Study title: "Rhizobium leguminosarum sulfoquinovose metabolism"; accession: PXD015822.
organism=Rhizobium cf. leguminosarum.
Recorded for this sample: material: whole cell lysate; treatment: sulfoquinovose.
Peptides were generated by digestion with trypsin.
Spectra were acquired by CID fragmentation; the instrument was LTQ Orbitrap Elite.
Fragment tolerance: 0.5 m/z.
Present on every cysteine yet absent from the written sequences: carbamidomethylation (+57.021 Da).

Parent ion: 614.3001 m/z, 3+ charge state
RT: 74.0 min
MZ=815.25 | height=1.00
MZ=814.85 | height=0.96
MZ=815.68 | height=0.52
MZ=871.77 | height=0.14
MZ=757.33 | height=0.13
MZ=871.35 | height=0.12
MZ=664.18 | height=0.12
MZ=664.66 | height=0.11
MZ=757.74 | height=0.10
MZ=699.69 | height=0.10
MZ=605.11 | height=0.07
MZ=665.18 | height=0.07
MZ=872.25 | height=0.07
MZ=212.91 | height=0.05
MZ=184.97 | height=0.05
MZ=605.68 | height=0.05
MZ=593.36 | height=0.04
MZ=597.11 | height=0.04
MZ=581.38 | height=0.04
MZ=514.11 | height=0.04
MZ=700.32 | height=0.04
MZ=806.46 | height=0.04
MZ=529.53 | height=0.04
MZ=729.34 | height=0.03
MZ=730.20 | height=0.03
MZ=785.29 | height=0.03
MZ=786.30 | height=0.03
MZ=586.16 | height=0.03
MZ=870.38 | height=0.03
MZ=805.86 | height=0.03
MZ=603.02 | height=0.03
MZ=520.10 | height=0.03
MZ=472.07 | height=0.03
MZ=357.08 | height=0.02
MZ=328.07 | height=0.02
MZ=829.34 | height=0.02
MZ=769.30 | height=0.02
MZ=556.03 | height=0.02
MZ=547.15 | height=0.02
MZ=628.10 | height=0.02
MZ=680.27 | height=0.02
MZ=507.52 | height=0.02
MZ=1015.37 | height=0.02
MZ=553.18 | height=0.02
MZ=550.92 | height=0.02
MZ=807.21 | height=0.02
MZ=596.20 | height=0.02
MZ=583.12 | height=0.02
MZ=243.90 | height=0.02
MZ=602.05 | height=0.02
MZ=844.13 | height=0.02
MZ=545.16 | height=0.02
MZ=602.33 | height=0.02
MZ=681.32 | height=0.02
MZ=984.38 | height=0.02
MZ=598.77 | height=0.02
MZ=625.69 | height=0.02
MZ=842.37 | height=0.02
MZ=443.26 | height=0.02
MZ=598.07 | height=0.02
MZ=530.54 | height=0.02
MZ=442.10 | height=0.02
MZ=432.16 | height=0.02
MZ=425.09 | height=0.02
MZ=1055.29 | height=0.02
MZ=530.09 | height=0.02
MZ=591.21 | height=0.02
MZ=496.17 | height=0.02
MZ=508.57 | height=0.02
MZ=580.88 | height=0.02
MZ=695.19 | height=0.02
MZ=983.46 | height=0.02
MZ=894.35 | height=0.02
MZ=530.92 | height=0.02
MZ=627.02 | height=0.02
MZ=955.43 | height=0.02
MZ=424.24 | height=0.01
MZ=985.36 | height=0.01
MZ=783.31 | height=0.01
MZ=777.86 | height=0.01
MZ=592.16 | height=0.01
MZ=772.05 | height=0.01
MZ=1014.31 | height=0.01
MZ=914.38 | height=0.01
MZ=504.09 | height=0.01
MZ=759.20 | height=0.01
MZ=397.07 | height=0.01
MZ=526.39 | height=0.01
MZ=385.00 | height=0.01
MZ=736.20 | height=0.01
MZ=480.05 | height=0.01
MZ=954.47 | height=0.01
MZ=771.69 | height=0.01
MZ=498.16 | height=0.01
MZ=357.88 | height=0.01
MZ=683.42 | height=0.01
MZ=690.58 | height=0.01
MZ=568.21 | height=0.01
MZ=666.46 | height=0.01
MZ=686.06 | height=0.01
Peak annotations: a2+ = 184.97; b2+ = 212.91; b3+ = 328.07; y8++ = 472.07; b5+ = 514.11; y10++ = 586.16; y5+ = 602.05; y12++ = 664.18; y13++ = 699.69; y14++ = 757.33; y15++ = 815.25; y16++ = 871.77
Proposed sequence: VLDDAVGIDHGFMTTIH
Reliability: high
Chemical formula: C81H125N21O26S
Theoretical neutral mass: 1839.8825 Da
Precursor error: -2.2 ppm
Matched intensity: 32%
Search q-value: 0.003
Observed mass: 1839.878 Da
Order not shown by the fragments: V6-G7, I8-D9, H10-F12, M13-H17